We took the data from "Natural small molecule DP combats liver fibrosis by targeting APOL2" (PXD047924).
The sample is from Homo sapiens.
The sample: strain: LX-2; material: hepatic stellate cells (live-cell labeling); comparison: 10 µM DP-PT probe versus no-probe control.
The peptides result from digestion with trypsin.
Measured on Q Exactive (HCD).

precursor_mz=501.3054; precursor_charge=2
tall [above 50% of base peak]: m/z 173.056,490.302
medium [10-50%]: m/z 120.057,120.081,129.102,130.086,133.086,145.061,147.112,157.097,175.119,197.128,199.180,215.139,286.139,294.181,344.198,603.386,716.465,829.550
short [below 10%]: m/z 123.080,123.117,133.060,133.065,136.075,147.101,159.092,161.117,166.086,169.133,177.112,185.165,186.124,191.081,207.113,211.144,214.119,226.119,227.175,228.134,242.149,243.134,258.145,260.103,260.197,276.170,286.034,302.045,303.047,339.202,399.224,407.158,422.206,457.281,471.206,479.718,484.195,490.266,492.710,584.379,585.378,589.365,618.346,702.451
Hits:
1) (carb)-EILIPVFK (0.90)
Formula: C49H80N10O12; Calculated monoisotopic mass: 1000.5957 Da; Share of listed intensity explained: 67%; Cleavages seen: 6 of 7; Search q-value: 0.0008; From protein: ATP-citrate synthase (ACLY, P53396); Residues: 547-554; Precursor neutral mass: 1000.596 Da
Matched peaks: 120.081 Imm-F, 129.102 y1-H2O, 130.086 y1-NH3, 145.061 a1, 147.112 y1, 169.133 internal-PV-CO, 173.056 b1, 197.128 internal-PV, 199.180 internal-IL-CO, 211.144 internal-IP, 227.175 internal-IL, 258.145 a2, 276.170 y2-H2O, 286.139 b2, 294.181 y2, 344.198 internal-PVF, 399.224 b3, 457.281 internal-IPVF, 490.302 y4, 603.386 y5, 716.465 y6, 829.550 y7